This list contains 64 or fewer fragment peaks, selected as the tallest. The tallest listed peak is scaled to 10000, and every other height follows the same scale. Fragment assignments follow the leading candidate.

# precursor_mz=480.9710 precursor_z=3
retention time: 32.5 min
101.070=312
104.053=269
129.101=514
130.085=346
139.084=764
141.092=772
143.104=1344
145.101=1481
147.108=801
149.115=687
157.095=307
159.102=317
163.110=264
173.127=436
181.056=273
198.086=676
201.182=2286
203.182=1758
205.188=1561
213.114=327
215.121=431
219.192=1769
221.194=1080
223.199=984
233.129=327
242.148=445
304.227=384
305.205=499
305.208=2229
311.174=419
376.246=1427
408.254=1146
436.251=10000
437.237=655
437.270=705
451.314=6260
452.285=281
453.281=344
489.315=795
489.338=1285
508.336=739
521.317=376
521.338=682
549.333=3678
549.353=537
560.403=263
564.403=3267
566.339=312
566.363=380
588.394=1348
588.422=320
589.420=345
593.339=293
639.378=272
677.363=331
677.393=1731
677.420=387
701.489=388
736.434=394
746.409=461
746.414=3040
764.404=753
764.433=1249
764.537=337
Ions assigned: 436.251 is b1; 451.314 is y1; 549.333 is b2; 564.403 is y2; 746.414 is b4-H2O; 677.393 is b3; 764.433 is b4; 408.254 is a1; 521.338 is a2; 242.148 is internal LQ; 736.434 is a4; 101.070 is Q immonium; 104.053 is M immonium
Sequences that fit: {"(itraq8)-MLQSLIK(itraq8)": "99%"}
Formula: C51[13C]14H117N15[15N]2O16S
Precursor error: -5.8 ppm
Bonds covered: 6 of 6
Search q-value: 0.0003
Neutral mass: 1439.891 Da
Order taken from the database: none

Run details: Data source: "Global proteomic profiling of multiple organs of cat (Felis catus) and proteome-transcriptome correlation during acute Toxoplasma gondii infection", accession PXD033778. Source organism: Felis catus. Recorded for this sample: time: 7 days post-infection. Digestion of the proteins employed trypsin. The peptides were measured on TripleTOF 5600.